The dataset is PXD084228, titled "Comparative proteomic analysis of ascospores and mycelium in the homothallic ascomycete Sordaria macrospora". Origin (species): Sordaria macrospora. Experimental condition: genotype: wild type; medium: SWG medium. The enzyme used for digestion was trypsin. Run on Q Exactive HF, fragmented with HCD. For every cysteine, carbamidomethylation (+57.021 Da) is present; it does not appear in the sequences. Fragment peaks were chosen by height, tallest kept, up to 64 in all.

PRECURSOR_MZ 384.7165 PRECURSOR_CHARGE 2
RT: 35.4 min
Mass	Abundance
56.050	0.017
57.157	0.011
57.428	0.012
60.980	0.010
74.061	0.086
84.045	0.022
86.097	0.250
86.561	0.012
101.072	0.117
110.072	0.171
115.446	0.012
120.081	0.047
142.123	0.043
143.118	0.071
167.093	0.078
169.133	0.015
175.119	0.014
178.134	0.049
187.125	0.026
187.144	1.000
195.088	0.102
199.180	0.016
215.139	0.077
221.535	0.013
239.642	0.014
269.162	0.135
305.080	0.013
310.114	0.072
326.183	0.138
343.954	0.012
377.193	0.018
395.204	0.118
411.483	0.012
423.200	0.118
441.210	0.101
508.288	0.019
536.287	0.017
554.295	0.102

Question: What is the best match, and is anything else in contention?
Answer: TLLDGHI
Confidence: 0.95

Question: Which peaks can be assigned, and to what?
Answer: {"a_1": 74.061, "imm L/I": 86.097, "imm H": 110.072, "internal GH-28": 167.093, "a_2": 187.144, "internal GH": 195.088, "b_2": 215.139, "y_2": 269.162, "internal DGH": 310.114, "y_3": 326.183, "y_4-18": 423.200, "y_4": 441.210, "y_5-18": 536.287, "y_5": 554.295}